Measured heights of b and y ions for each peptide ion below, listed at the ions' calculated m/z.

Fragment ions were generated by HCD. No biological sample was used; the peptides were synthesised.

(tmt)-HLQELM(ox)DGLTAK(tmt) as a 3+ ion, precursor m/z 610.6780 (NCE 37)
240.660	1	b_2++
274.684	1	y_3++
304.690	30	b_3++
367.229	30	b_1
369.211	79	b_4++
376.276	49	y_1
417.250	6	y_6++
425.753	27	b_5++
447.313	61	y_2
480.313	30	b_2
490.768	4	y_7++
499.271	11	b_6++
548.361	100	y_3
556.784	14	b_7++
585.295	12	b_8++
608.372	30	b_3
661.445	14	y_4
718.466	22	y_5
737.414	57	b_4
833.493	24	y_6
850.498	24	b_5
980.528	3	y_7
997.534	2	b_6
1112.561	2	b_7
1169.582	5	b_8

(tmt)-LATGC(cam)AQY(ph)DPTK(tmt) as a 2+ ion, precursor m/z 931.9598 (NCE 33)
343.254	16	b_1
376.276	19	y_1
414.291	16	b_2
477.323	2	y_2
515.339	10	b_3
572.361	5	b_4
574.376	100	y_3
689.403	6	y_4
732.391	7	b_5
760.836	1	y_11++
803.428	7	b_6
931.487	24	b_7
1060.491	1	y_6
1131.528	4	y_7
1174.516	3	b_8
1289.543	36	b_9
1291.559	2	y_8
1348.581	4	y_9
1449.628	3	y_10
1487.644	1	b_11
1520.665	5	y_11

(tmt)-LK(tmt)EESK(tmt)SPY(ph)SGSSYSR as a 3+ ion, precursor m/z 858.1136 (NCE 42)
175.119	100	y_1
262.151	33	y_2
343.254	31	b_1
350.760	6	b_2++
415.281	16	b_3++
425.214	25	y_3
479.802	9	b_4++
512.246	24	y_4
599.278	16	y_5
656.300	24	y_6
700.512	30	b_2
701.947	48	b_6++
743.332	25	y_7
745.463	38	b_7++
764.356	7	y_11++
829.555	29	b_3
958.597	19	b_4
1045.629	13	b_5
1083.414	69	y_9
1170.446	27	y_10
1199.611	28	b_15++

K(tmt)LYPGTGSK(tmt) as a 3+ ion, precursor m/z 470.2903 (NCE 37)
376.276	46	y_1
388.229	20	y_6++
463.308	24	y_2
471.349	100	b_2
520.329	43	y_3
621.377	33	y_4
634.413	50	b_3
678.398	55	y_5
775.451	19	y_6

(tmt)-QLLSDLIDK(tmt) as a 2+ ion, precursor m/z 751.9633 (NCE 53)
358.229	100	b_1
359.239	8	y_4++
376.276	26	y_1
471.313	22	b_2
491.303	5	y_2
584.397	5	b_3
604.387	2	y_3
671.429	2	b_4
717.471	1	y_4
786.456	12	b_5

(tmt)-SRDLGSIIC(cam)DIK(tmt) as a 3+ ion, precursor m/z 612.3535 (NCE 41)
237.155	4	b_2++
294.669	41	b_3++
317.202	3	b_1
351.211	2	b_4++
376.276	97	y_1
379.722	9	b_5++
382.712	3	y_4++
423.238	70	b_6++
473.303	3	b_2
479.780	40	b_7++
489.360	100	y_2
536.322	18	b_8++
588.330	10	b_3
604.387	53	y_3
616.337	7	b_9++
673.850	59	b_10++
701.414	3	b_4
730.392	2	b_11++
758.436	7	b_5
764.417	89	y_4
845.468	38	b_6
877.501	27	y_5
958.552	28	b_7
990.586	3	y_6
1071.636	6	b_8
1134.639	2	y_8
1247.723	3	y_9
1346.694	18	b_10
1362.750	1	y_10
1459.778	1	b_11

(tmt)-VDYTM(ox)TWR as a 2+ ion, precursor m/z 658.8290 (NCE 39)
175.119	99	y_1
329.239	34	b_1
361.198	33	y_2
444.266	100	b_2
462.246	14	y_3
607.329	27	b_3
708.377	38	b_4
855.412	6	b_5
873.392	3	y_6
956.460	3	b_6
988.419	1	y_7

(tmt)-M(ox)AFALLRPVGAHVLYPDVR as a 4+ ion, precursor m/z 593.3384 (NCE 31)
175.119	7	y_1
243.637	4	y_4++
274.187	100	y_2
325.169	2	y_5++
389.214	2	y_3
486.267	27	y_4
499.775	2	y_8++
503.957	64	b_12+++
524.812	2	b_7++
536.980	28	b_13+++
574.674	18	b_14+++
629.029	7	b_15+++
649.330	32	y_5
651.384	4	b_10++
661.864	1	y_12++
666.348	2	b_4
686.902	82	b_11++
699.722	11	b_17+++
755.432	41	b_12++
762.414	50	y_6
779.432	1	b_5
804.966	7	b_13++
861.483	20	y_7
943.040	2	b_15++

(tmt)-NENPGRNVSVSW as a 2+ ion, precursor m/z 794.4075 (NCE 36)
205.097	23	y_1
292.129	42	y_2
344.213	27	b_1
449.241	25	b_6++
473.256	45	b_2
506.262	12	b_7++
555.796	16	b_8++
587.299	100	b_3
599.312	68	b_9++
648.847	48	b_10++
692.363	44	b_11++
741.373	19	b_5
904.464	13	y_8
1001.516	76	y_9
1011.517	13	b_7
1115.559	44	y_10
1197.617	17	b_9
1244.602	38	y_11

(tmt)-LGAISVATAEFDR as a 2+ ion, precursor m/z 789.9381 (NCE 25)
175.119	100	y_1
290.146	2	y_2
343.254	51	b_1
400.276	11	b_2
437.214	32	y_3
471.313	30	b_3
566.257	2	y_4
584.397	33	b_4
637.294	4	y_5
671.429	11	b_5
738.342	6	y_6
770.497	14	b_6
809.379	13	y_7
841.534	11	b_7
908.447	6	y_8
942.582	5	b_8
995.479	14	y_9
1142.662	12	b_10
1236.622	13	y_12
1404.757	9	b_12

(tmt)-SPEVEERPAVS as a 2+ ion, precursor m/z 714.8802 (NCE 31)
205.118	6	y_2
317.202	100	b_1
373.208	16	y_4
528.780	68	b_7++
543.298	20	b_3
556.783	6	y_10++
612.825	11	b_9++
642.366	17	b_4
658.352	49	y_6
662.359	56	b_10++
771.409	49	b_5
787.394	5	y_7
886.463	13	y_8
900.451	14	b_6
1015.505	4	y_9
1112.558	57	y_10

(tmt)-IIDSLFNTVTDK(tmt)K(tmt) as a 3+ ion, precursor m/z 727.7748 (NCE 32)
343.254	25	b_1
367.270	100	y_2++
376.276	10	y_1
424.784	6	y_3++
456.338	12	b_2
475.308	15	y_4++
524.842	7	y_5++
571.365	39	b_3
575.366	9	y_6++
632.387	11	y_7++
658.397	8	b_4
705.922	15	y_8++
733.534	9	y_2
762.464	6	y_9++
771.481	21	b_5
805.980	52	y_10++
848.561	7	y_3
863.493	20	y_11++
903.524	7	b_12++
918.550	11	b_6
920.035	41	y_12++
949.608	23	y_4
1032.593	5	b_7
1048.677	6	y_5
1133.640	4	b_8
1149.724	3	y_6
1232.709	2	b_9
1333.756	1	b_10
1410.836	2	y_8
1448.783	17	b_11